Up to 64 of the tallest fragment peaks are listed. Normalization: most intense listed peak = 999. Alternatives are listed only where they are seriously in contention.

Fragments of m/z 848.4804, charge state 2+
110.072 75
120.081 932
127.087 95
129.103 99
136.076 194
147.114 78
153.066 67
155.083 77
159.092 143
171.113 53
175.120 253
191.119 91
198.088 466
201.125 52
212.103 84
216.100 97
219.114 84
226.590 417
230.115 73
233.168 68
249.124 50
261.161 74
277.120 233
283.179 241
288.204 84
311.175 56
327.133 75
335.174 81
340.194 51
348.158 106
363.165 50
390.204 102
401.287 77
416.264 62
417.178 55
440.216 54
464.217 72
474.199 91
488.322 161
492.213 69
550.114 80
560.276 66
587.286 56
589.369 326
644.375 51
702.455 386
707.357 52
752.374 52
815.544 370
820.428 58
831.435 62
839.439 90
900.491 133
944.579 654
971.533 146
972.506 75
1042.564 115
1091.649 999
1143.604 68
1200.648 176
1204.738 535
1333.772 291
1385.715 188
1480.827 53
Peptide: GSAFELFELLTSLIR [very high, 99%]
Modified residues: none
Molecular formula: C79H126N18O23
Intensity explained: 67%
Bonds covered: 12 of 14
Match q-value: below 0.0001
Neutral mass: 1694.946 Da
What each peak is: Imm-F at 120.08; y1+ at 175.12; internal-AF-CO at 191.12; b3-H2O+ at 198.09; internal-SL at 201.13; b3+ at 216.10; internal-AF at 219.11; internal-LF-CO at 233.17; internal-FE-CO at 249.12; internal-LF at 261.16; internal-FE at 277.12; y2+ at 288.20; a4+ at 335.17; internal-AFE at 348.16; b4+ at 363.17; internal-FEL at 390.20; y3+ at 401.29; a5+ at 464.22; b5-H2O+ at 474.20; y4+ at 488.32; b5+ at 492.21; b6-H2O+ at 587.29; y5+ at 589.37; y6+ at 702.46; b7+ at 752.37; y7+ at 815.54; y8+ at 944.58; y9+ at 1091.65; y10+ at 1204.74; y11+ at 1333.77; y12+ at 1480.83

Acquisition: This sample is of Arabidopsis thaliana origin. Recorded for this sample: strain: Col-0; genotype: wild type; treatment: 15N metabolic labelling. Protein digestion was performed with trypsin. Instrument: Orbitrap Exploris 240 (fragmentation by HCD).